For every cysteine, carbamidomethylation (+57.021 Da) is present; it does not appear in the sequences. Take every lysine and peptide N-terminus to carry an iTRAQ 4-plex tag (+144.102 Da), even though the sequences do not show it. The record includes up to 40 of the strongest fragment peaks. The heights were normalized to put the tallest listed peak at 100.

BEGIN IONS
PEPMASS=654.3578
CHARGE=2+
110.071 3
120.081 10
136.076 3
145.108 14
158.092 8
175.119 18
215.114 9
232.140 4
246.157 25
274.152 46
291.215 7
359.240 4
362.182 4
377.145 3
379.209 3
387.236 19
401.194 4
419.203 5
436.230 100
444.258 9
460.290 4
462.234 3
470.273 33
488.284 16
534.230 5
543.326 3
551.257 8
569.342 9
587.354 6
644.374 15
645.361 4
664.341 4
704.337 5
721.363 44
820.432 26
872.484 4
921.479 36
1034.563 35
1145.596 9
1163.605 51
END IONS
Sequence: ELTVGIN[Deamidated]GFGR (99%)
Modifications: deamidation on N7; Precursor error: +0.6 ppm; Cleavages seen: 10 of 10; Source protein: Glyceraldehyde-3-phosphate dehydrogenase, testis-specific (Gapdhs, Q64467); Organism: Mus musculus; Precursor neutral mass: 1306.701 Da; Stretches of unproven order: none
Peaks accounted for:
y1 175.12
y2 232.14
y3 379.21
y4 436.23
y5 551.26
y6 664.34
y7 721.36
y8 820.43
y9 921.48
y10 1034.56
b1 274.15
b2 387.24
b3 488.28
b4 587.35
b5 644.37
b7 872.48
y1-NH3 158.09
y2-NH3 215.11
y3-NH3 362.18
y4-NH3 419.20
y5-NH3 534.23
y7-NH3 704.34
b3-H2O 470.27
b4-H2O 569.34
a1 246.16
a2 359.24
a3 460.29
internal N[Deamidated]GFG 377.15
imm F 120.08
whole tag 145.11

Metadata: The sample was prepared from Mus musculus. Recorded for this sample: material: sperm; itraq mix: Cmtm4 knockout and wild type. Enzymatic digestion was performed using trypsin. What were the spectra measured on? Q Exactive.